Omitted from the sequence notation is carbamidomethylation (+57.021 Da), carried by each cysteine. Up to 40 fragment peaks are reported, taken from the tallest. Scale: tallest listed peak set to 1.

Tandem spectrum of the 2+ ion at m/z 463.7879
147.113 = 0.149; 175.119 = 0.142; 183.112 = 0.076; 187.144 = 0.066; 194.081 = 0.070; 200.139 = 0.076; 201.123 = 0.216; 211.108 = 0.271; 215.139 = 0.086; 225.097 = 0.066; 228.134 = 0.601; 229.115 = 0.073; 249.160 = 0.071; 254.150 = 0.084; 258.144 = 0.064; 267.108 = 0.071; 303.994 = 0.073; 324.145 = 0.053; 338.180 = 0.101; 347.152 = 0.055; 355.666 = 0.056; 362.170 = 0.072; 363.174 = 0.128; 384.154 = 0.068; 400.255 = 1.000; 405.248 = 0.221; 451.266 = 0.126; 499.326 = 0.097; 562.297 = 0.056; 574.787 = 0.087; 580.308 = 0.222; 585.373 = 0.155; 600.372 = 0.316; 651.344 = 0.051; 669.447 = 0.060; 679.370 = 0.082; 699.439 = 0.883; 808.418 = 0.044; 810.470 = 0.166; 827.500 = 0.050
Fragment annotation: 147.11 y1, 183.11 int VT-H2O, 200.14 a2, 201.12 int VT, 211.11 b2-NH3, 228.13 b2, 254.15 int VPG, 400.26 y4, 405.25 y8-H2O 2+, 499.33 y5, 600.37 y6, 699.44 y7, 810.47 y8-NH3, 827.50 y8
Putative peptide: VQVTVPGVK
Conf.: almost certain, 99%
Lower-ranked matches: none
PTMs: none | Elemental formula: C42H75N11O12 | Theoretical neutral mass: 925.5597 Da | Bonds covered: 6 of 8 | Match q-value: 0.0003 | Taxon: Bos taurus

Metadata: The specimen is from Bos taurus. Recorded for this sample: material: testes parenchyma. Enzymatic digestion was performed using trypsin. Acquisition details: instrument Q Exactive, fragmentation HCD.